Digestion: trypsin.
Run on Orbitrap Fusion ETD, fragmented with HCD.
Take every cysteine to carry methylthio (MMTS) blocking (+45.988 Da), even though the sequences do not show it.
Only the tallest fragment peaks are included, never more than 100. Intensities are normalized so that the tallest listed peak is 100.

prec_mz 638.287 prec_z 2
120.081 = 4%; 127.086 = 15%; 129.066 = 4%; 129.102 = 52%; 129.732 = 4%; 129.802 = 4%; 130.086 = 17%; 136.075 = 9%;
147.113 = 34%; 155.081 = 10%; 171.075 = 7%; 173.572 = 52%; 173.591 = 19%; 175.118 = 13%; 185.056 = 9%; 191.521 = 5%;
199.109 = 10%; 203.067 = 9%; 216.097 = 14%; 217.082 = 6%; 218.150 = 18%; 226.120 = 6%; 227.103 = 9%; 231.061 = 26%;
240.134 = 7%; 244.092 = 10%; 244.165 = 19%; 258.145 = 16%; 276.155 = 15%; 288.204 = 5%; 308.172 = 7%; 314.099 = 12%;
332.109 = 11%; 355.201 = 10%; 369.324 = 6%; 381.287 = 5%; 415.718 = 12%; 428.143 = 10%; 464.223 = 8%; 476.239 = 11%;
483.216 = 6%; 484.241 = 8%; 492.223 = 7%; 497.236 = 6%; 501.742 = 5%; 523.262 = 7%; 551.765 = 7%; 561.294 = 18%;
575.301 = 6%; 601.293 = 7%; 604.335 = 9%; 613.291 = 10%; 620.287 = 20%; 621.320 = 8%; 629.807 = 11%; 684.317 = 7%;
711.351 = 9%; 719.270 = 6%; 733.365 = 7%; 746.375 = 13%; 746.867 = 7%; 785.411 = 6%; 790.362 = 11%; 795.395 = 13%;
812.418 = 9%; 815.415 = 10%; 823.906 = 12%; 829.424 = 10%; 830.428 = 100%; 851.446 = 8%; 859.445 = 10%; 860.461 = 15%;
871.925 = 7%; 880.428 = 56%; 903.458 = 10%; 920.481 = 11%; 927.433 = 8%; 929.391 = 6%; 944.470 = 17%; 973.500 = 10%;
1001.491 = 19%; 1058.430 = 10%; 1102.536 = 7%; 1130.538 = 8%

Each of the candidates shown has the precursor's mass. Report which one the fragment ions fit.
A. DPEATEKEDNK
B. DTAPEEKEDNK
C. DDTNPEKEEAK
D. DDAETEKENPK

C: DDTNPEKEEAK. b and y ions with a match: 1 for A, 2 for B, 13 for C and 5 for D.

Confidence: 99%
Ion assignments:
830.43,y7
129.10,y1-H2O
147.11,y1
231.06,b2
218.15,y2
944.47,y8
130.09,y1-NH3
314.10,b3-H2O
415.72,y7^2+
332.11,b3
476.24,y4
428.14,b4-H2O
1058.43,b9
355.20,int PEK
604.34,y5
812.42,y7-H2O
203.07,a2
927.43,y8-NH3
464.22,y8-NH3^2+
484.24,int PEKE
733.37,y6
523.26,y9^2+
684.32,int PEKEEA
929.39,b8